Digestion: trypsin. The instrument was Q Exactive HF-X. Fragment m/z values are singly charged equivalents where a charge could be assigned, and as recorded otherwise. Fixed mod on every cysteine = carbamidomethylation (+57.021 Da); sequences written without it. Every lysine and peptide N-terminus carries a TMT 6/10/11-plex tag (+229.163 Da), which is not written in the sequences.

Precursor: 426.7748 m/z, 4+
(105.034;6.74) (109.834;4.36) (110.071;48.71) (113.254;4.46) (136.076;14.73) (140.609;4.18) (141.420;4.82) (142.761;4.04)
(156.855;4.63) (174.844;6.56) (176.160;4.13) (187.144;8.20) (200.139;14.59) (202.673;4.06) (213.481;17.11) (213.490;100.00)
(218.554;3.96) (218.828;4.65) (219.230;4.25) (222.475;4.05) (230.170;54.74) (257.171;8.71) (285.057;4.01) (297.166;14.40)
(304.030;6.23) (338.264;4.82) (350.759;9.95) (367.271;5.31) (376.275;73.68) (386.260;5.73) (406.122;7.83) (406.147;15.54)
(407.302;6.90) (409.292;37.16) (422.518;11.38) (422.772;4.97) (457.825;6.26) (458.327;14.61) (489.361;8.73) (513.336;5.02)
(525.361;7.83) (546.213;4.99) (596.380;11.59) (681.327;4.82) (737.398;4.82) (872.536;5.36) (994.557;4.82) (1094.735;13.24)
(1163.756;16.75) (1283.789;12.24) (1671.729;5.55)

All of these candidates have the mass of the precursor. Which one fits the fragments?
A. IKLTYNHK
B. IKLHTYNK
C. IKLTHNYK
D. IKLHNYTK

The peptide is IKLTYNHK (A). Number of matched b and y ions: 7 for A, 3 for B, 4 for C and 3 for D.

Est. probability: 98%
Annotated peaks:
- 376.28: y1
- 513.34: y2
- 257.17: y2²⁺
- 350.76: b2²⁺
- 407.30: b3²⁺
- 457.83: b4²⁺
- 596.38: b6²⁺
- 422.52: parent-NH3⁴⁺
- 110.07: H immonium
- 136.08: Y immonium
- 230.17: tag ion
- 422.77: parent-NH3⁴⁺ iso1